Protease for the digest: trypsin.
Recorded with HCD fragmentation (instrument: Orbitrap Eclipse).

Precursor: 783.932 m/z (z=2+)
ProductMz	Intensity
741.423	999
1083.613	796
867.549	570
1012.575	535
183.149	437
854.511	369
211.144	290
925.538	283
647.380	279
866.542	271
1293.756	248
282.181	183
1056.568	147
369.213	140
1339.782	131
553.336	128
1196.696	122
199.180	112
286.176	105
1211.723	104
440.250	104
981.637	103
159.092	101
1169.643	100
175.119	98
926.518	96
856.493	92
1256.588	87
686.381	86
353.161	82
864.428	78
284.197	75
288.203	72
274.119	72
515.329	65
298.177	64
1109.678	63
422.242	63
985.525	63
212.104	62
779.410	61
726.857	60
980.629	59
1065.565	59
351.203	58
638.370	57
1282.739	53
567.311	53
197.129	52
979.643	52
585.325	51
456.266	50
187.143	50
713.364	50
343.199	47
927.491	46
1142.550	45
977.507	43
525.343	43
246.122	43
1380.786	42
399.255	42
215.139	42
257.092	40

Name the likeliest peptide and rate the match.
* WSPIASALPELVQR (0.99)

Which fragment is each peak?
159.092 (immonium W); 175.119 (y1); 183.149 (int. PI-CO); 211.144 (int. PI); 246.122 (a2); 274.119 (b2); 282.181 (int. PIA); 298.177 (int. SPI); 343.199 (int. IASA); 353.161 (b3-H2O); 369.213 (int. SPIA); 440.250 (int. PIASA); 515.329 (y4); 553.336 (int. PIASAL); 567.311 (int. PELVQ); 638.370 (y12-H2O^2); 647.380 (y12^2); 713.364 (b7); 741.423 (y6); 854.511 (y7); 925.538 (y8); 1012.575 (y9); 1083.613 (y10); 1196.696 (y11); 1293.756 (y12); 1380.786 (y13)
Likely co-fragmented peptide: TIAIIAEGIPEALTR, 2+, precursor 784.45. Ions: 215.139 (b2); 286.176 (b3); 686.381 (y6); 985.525 (y9); 1056.568 (y10); 1169.643 (y11); 1282.739 (y12)